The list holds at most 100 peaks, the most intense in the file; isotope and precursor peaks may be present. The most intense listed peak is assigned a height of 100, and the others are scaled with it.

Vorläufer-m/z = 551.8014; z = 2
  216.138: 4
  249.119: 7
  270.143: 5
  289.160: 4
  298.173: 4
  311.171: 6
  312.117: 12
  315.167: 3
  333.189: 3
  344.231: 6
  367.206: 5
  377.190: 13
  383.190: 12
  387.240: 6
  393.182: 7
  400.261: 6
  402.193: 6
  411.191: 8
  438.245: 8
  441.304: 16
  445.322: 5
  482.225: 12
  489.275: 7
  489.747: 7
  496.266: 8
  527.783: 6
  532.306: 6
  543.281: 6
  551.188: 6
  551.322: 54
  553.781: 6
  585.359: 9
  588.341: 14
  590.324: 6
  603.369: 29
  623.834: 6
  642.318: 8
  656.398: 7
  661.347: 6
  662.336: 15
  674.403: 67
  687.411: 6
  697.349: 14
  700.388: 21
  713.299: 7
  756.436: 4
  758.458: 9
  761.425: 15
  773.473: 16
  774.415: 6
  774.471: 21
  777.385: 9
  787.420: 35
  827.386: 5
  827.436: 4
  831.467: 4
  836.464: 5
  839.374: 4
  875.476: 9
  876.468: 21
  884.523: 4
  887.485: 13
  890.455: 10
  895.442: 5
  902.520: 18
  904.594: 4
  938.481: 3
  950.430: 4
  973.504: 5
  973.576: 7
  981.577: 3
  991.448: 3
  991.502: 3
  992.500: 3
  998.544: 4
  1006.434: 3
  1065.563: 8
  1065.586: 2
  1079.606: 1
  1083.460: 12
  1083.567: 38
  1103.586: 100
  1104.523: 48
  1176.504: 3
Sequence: EAEVAK(+86.04)LEK (confidence 80%) or EAEVAKLEK(+86.04) (confidence 5%) or anything else (confidence 15%)
The site of the modification is ambiguous.
Observed mass: 1101.588 Da
Peak annotations for the leading candidate:
674.403 → y5
603.369 → y4
902.520 → y7
773.473 → y6
697.349 → b6-NH3
312.117 → b3-H2O
482.225 → b5-H2O
585.359 → y4-H2O
411.191 → b4-H2O
656.398 → y5-H2O
387.240 → y6²⁺
543.281 → parent-NH3²⁺
756.436 → y6-NH3
884.523 → y7-H2O
827.436 → b7
938.481 → b8-H2O

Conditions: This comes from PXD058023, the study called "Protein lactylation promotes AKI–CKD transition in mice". The sample comes from Mus musculus. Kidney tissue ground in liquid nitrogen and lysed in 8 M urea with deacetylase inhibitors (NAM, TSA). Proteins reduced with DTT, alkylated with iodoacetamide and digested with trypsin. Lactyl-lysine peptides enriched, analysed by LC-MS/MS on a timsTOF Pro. Conditions of this sample: material: kidney. Proteolytic enzyme: trypsin. Acquisition instrument: timsTOF Pro. The software merged each recognised isotope cluster into one peak at charge 1.